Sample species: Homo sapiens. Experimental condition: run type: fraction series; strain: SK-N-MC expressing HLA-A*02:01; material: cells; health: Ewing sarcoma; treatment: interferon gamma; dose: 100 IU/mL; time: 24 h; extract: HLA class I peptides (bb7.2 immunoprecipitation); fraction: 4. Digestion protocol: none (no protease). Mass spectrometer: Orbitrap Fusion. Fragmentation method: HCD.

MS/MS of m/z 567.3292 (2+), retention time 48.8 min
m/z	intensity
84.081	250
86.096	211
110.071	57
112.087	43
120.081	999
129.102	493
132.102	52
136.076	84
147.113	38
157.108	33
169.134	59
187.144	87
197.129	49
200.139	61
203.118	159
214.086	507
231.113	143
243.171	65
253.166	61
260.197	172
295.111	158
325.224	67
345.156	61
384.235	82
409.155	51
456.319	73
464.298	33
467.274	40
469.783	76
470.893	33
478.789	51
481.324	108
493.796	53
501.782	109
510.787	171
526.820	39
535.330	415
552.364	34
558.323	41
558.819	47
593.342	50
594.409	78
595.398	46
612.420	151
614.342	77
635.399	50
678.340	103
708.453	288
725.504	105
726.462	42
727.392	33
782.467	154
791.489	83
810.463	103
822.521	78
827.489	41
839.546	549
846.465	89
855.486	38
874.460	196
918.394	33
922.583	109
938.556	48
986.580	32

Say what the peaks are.
y1 +L (132.102), y2 +K (260.197), y4 +PV (456.319), y5 +R (612.420), y6 +I (725.504), y7 +N (839.546), y8 +M(ox) (986.580), y8^2 (493.796), b2 +FM(ox) (295.111), b3 +N (409.155), b5 +IR (678.340), b7 +PV (874.460), b8^2 +K (501.782), y2-NH3 (243.171), y5-NH3 (595.398), y7-NH3 (822.521), y8-CH4SO (922.583), b2-CH4SO (231.113), b3-CH4SO (345.156), b5-CH4SO (614.342), b7-CH4SO (810.463), b8-CH4SO (938.556), a7 (846.465), precursor-CH4SO^2 (535.330), precursor-H2O^2 (558.323), precursor-NH3^2 (558.819), internal-PV-CO (169.134), internal-PV (197.129), internal-PVK (325.224), internal-NIR (384.235), internal-RPVK (481.324), imm(K-NH3) (84.081), imm(L/I) (86.096), imm(R-NH3) (112.087), imm(F) (120.081)

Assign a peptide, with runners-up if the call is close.
FM(ox)NIRPVKL
How sure: secure, 99%

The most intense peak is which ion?
m/z 120.081 is due to imm(F), that is, the immonium ion of phenylalanine.

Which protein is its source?
2'-5'-oligoadenylate synthase 3 (OAS3, Q9Y6K5), residues 590 to 598.

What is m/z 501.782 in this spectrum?
Assignment for m/z 501.782: b8^2, i.e. the first 8 residues (FMNIRPVK), charge 2+.